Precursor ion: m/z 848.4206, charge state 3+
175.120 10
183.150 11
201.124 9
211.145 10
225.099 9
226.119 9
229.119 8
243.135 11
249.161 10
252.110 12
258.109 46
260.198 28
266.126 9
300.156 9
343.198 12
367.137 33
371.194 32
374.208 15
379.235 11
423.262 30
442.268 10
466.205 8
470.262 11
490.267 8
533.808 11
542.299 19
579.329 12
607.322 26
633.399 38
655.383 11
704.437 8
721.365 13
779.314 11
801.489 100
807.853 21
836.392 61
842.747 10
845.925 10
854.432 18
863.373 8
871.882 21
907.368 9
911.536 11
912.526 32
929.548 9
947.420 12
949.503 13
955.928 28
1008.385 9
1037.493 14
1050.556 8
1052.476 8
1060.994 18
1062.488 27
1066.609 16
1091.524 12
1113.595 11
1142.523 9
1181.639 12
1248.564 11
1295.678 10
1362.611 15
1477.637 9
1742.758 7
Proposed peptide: no peptide assigned

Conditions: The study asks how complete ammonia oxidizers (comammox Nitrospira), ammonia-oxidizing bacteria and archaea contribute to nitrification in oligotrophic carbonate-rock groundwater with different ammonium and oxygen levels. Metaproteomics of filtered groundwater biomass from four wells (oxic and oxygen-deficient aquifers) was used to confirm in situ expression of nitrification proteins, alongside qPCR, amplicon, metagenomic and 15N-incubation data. Recorded for this sample: material: groundwater filter biomass (0.2 µm); setting: karstic carbonate rock aquifer groundwater; extract: phenol-chloroform protein extract, in-gel tryptic digest. Proteolysis was carried out with trypsin. Peptides were fragmented with HCD and the spectra were recorded on Q Exactive HF.